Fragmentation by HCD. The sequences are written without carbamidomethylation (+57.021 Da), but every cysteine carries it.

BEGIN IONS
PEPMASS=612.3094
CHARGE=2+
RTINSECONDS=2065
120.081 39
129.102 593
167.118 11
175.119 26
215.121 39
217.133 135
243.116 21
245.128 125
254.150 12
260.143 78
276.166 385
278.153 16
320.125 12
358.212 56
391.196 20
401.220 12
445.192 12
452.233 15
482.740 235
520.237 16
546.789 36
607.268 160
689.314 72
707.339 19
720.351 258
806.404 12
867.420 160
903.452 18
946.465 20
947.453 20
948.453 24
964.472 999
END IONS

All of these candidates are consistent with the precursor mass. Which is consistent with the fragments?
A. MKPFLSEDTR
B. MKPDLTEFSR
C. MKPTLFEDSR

A fits best.

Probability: 99%
Fragment matches: F immonium (120.081) | y1 (175.119) | int PF-CO (217.133) | b2-NH3 (243.116) | int PF (245.128) | b2 (260.143) | y2 (276.166) | int PFL (358.212) | y3 (391.196) | int LSED (445.192) | y8^2 (482.740) | y4 (520.237) | y9^2 (546.789) | y5 (607.268) | int PFLSED (689.314) | y6 (720.351) | y7 (867.420) | y8-H2O (946.465) | y8-NH3 (947.453) | b8 (948.453) | y8 (964.472)